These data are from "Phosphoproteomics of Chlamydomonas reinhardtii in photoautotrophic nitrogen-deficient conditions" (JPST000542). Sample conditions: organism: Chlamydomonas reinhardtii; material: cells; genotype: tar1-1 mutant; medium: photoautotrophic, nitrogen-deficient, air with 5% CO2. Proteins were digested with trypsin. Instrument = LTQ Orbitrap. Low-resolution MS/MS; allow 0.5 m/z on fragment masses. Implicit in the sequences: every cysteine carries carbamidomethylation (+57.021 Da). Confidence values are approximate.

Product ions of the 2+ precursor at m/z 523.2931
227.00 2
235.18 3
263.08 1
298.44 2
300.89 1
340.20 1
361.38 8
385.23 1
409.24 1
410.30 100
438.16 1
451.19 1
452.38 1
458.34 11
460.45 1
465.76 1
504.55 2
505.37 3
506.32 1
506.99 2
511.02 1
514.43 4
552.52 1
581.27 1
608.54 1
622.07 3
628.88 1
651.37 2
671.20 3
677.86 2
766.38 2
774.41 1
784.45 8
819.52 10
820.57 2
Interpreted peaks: y7-H3PO4++ (361.38) | y7++ (410.30) | p-H2O++ (514.43) | y7 (819.52) | y7 iso1 (820.57)
Matches: {"LLLPGS[Phospho]PLR": 0.45, "LLPAVS[Phospho]IPR": 0.10}
More than one peptide fits the precursor and some of the fragments.
Measured neutral mass: 1044.572 Da